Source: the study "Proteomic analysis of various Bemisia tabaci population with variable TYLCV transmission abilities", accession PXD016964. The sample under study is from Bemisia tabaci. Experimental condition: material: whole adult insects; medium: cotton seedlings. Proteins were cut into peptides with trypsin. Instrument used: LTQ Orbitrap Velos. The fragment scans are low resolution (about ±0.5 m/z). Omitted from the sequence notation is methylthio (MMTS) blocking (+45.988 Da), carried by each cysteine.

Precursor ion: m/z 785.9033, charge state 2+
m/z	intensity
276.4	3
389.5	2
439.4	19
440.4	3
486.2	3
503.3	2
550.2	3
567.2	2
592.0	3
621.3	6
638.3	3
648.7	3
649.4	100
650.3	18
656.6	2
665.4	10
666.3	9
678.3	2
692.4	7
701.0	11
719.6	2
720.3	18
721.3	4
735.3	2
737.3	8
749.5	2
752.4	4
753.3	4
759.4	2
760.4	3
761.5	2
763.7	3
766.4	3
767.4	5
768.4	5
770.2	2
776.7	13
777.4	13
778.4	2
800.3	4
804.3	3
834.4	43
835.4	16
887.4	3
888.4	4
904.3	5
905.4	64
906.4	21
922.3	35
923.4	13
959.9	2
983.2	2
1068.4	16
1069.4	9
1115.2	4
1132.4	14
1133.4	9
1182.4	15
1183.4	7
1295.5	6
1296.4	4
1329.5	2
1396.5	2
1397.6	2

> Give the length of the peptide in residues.
Peptide length = 14 residues.

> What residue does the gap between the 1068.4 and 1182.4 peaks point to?
The gap equals 114.0 and corresponds to asparagine (N), which has a residue mass of 114.0.

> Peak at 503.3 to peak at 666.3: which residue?
A residue mass of 163.1, that of tyrosine (Y), matches the observed gap of 163.0.

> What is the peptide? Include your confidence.
AVAFNYAGQPIYTR
Certainty: near certain

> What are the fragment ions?
649.4 = y5, 777.4 = y6, 834.4 = y7, 905.4 = y8, 1068.4 = y9, 1182.4 = y10, 592.0 = y10^2, 1329.5 = y11, 665.4 = y11^2, 701.0 = y12^2, 503.3 = b5, 666.3 = b6, 737.3 = b7, 922.3 = b9, 1132.4 = b11, 1295.5 = b12, 1396.5 = b13, 760.4 = y6-NH3, 887.4 = y8-H2O, 888.4 = y8-NH3, 486.2 = b5-NH3, 720.3 = b7-NH3, 904.3 = b9-H2O, 638.3 = a6, 776.7 = prec-H2O^2, 650.3 = y5 13C, 721.3 = b7-NH3 13C, 761.5 = y6-NH3 13C, 778.4 = y6 13C, 835.4 = y7 13C, 906.4 = y8 13C, 923.4 = b9 13C, 1069.4 = y9 13C, 1133.4 = b11 13C, 1183.4 = y10 13C, 1296.4 = b12 13C, 1397.6 = b13 13C